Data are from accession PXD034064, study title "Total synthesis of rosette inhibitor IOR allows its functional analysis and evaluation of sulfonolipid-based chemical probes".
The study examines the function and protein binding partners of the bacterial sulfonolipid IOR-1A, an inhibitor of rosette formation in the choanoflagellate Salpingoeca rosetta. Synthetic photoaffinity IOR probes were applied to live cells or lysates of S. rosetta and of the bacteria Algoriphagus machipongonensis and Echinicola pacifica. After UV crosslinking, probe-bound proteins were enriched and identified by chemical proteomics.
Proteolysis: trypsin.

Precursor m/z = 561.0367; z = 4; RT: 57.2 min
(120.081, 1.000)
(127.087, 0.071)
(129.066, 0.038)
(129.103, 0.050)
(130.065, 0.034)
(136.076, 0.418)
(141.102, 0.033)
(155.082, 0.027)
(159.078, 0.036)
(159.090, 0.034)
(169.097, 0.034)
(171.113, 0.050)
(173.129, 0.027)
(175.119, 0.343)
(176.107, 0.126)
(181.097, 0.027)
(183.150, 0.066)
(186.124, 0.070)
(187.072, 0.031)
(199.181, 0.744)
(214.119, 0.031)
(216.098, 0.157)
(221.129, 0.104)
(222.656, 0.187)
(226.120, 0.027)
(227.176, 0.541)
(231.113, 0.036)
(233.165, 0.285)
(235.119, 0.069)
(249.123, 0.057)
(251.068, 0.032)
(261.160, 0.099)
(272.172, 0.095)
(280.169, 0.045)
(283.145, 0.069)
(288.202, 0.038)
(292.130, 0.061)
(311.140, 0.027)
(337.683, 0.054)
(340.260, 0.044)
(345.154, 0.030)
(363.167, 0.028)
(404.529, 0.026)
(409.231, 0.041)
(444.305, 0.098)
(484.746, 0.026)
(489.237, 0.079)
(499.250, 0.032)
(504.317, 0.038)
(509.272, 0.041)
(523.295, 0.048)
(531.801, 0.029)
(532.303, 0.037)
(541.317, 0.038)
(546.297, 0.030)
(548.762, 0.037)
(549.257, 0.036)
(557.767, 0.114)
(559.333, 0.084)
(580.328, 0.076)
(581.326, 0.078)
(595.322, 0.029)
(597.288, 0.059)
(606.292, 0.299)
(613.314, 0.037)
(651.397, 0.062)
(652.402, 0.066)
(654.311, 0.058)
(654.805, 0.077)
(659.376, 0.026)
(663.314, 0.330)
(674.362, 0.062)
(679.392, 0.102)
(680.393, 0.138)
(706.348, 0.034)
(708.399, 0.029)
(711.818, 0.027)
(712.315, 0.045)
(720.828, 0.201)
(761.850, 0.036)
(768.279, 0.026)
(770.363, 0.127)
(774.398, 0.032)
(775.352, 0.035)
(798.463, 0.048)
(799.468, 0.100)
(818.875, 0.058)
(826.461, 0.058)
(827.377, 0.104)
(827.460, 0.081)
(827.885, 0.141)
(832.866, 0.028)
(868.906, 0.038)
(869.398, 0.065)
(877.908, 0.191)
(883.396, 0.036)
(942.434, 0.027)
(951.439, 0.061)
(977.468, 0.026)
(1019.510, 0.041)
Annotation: 175.12 = y1, 444.31 = y3, 222.66 = y3++, 559.33 = y4, 280.17 = y4++, 674.36 = y5, 337.68 = y5++, 977.47 = y8, 489.24 = y8++, 557.77 = y9++, 606.29 = y10++, 404.53 = y10+++, 663.31 = y11++, 720.83 = y12++, 770.36 = y13++, 827.38 = y14++, 877.91 = y15++, 951.44 = y16++, 227.18 = b2, 340.26 = b3, 541.32 = y4-H2O, 548.76 = y9-H2O++, 549.26 = y9-NH3++, 597.29 = y10-H2O++, 654.31 = y11-H2O++, 654.81 = y11-NH3++, 711.82 = y12-H2O++, 712.32 = y12-NH3++, 761.85 = y13-NH3++, 818.88 = y14-NH3++, 868.91 = y15-H2O++, 869.40 = y15-NH3++, 942.43 = y16-H2O++, 199.18 = a2, 186.12 = internal NV-CO, 214.12 = internal NV, 216.10 = internal TN, 221.13 = internal FT-CO, 231.11 = internal FT-H2O, 233.17 = internal LF-CO, 235.12 = internal PH, 249.12 = internal FT, 261.16 = internal LF, 345.15 = internal FTN-H2O, 363.17 = internal FTN, 120.08 = F immonium, 827.89 = y14++ M+1
Leading candidate: ILLFTNVDNPHSTDDDLRR
Conf.: near certain, 99%
Other possibilities: none
Modifications: none; Elemental formula: C96H153N29O33; Intensity explained: 69%; Bonds covered: 14 of 18; Protein's organism: Salpingoeca rosetta; Neutral mass: 2240.118 Da; Order taken from the database: S12-D14, L17-R18